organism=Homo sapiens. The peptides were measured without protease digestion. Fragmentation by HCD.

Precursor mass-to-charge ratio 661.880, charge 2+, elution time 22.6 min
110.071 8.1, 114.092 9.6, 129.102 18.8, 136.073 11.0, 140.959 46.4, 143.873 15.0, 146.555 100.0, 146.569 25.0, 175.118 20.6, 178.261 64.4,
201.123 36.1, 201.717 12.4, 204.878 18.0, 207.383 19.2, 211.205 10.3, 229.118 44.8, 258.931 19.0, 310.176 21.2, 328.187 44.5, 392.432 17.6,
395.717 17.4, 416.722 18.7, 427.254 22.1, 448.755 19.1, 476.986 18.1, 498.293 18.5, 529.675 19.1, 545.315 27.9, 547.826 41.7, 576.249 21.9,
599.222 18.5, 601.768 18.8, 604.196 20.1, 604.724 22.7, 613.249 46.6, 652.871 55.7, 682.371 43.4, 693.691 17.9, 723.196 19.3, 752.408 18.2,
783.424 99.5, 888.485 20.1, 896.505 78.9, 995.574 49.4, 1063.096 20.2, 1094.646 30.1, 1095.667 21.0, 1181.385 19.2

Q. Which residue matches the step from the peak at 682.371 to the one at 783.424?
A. The gap comes to 101.053. The residue that fits is threonine (T), residue mass 101.048.

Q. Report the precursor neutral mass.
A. A neutral mass of 1321.745 Da follows from (m/z − 1.00728) × 2.

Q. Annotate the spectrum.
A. y1 +R = 175.118, y5 = 545.315, y6 +H = 682.371, y7 +T = 783.424, y8 +I = 896.505, y8++ = 448.755, y9 +V = 995.574, y9++ = 498.293, y10 +V = 1094.646, y10++ = 547.826, b2 +EV = 229.118, b3 +V = 328.187, b4 +V = 427.254, b3-H2O = 310.176, a2 = 201.123, precursor-H2O++ = 652.871, imm. H = 110.071

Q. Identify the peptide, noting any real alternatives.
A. EVVVITHKGGQR
Match probability: 99%
Runners-up: none

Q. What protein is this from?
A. Transformation/transcription domain-associated protein (TRRAP, Q9Y4A5), residues 1476 to 1487.

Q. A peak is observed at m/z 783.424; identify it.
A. The signal at m/z 783.424 corresponds to y7, namely the last 7 residues (THKGGQR), charge 1+.

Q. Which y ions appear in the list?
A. y1, y5, y6, y7, y8, y9 and y10.